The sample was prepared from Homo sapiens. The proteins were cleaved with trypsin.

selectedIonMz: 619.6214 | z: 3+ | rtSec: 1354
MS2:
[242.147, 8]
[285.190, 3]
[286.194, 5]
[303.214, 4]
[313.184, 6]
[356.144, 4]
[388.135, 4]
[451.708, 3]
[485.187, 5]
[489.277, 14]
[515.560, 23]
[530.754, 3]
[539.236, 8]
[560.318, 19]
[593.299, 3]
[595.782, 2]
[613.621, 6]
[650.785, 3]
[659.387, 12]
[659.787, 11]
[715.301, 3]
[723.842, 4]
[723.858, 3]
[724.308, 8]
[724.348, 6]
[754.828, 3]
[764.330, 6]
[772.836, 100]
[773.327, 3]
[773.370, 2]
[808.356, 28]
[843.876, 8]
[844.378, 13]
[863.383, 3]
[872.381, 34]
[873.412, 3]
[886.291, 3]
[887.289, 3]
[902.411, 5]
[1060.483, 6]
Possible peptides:
  LGAAPEEESAY(ph)VAGEKR	0.99
Molecular formula: C76H122N21O31P | Precursor mass error: +3.8 ppm | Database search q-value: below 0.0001 | From protein: NSFL1 cofactor p47 (NSFL1C, Q9UNZ2) | Measured neutral mass: 1855.842 Da
Ions assigned: 242.15 [b3]; 285.19 [a4]; 303.21 [y2]; 313.18 [b4]; 356.14 [int PEE]; 388.14 [int EEE]; 451.71 [y7^2]; 485.19 [int PEEE]; 489.28 [y4]; 530.75 [y9^2]; 539.24 [y14^3]; 560.32 [y5]; 613.62 [prec-H2O^3]; 650.79 [y11-H2O^2]; 659.39 [y6]; 659.79 [y11^2]; 715.30 [y12-H2O^2]; 724.31 [y12^2]; 764.33 [y13-NH3^2]; 772.84 [y13^2]; 808.36 [y14^2]; 843.88 [y15^2]; 844.38 [y15^2 13C]; 863.38 [y16-H2O^2]; 872.38 [y16^2]; 902.41 [y7]; 1060.48 [y9]